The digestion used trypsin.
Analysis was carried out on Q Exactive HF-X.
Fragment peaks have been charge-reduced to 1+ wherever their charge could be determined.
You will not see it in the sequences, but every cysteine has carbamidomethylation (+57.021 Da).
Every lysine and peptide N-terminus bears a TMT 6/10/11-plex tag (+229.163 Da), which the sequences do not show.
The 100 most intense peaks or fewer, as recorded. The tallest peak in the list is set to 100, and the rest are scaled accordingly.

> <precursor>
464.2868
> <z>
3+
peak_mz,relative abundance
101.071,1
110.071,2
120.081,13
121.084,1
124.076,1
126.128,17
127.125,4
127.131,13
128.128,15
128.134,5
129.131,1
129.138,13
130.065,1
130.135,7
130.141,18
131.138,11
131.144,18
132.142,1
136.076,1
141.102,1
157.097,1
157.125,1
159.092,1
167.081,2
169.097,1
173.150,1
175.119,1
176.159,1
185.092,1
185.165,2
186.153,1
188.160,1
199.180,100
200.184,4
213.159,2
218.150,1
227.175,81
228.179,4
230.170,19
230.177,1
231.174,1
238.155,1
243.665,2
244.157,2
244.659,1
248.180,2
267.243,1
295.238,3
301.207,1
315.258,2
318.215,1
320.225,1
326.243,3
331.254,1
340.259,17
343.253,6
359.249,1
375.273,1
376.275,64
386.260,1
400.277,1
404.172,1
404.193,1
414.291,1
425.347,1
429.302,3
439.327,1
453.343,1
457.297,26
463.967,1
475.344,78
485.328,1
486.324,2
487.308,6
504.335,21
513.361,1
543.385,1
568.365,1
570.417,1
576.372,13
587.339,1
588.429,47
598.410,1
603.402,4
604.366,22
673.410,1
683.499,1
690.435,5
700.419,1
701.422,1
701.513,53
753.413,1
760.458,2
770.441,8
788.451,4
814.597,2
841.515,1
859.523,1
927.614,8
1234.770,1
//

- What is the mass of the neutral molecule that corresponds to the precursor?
  The neutral mass is 1389.839 Da, from (m/z − 1.00728) × 3.

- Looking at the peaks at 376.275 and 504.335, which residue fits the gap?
  The gap is 128.060, which matches glutamine (Q), residue mass 128.059.

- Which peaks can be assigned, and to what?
  376.275 y1+, 504.335 y2+, 603.402 y3+, 690.435 y4+, 343.253 b1+, 457.297 b2+, 604.366 b3+, 701.422 b4+, 788.451 b5+, 359.249 y1-NH3+, 486.324 y2-H2O+, 487.308 y2-NH3+, 244.157 y2-NH3++, 673.410 y4-NH3+, 587.339 b3-NH3+, 770.441 b5-H2O+, 315.258 a1+, 429.302 a2+, 576.372 a3+, 760.458 a5+, 101.071 imm Q, 120.081 imm F, 230.170 intact tag, 126.128 reporter ion, 127.125 reporter ion, 127.131 reporter ion, 128.128 reporter ion, 128.134 reporter ion, 129.131 reporter ion, 129.138 reporter ion, 130.135 reporter ion, 130.141 reporter ion, 131.138 reporter ion, 131.144 reporter ion, 121.084 imm F 13C, 132.142 reporter ion 13C, 231.174 intact tag 13C, 244.659 y2-NH3++ 13C

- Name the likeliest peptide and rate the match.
  LNFPSVQK
Certainty: 99%

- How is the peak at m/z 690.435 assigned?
  The ion observed at m/z 690.435 is y4+. It represents the last 4 residues (SVQK), charge 1+.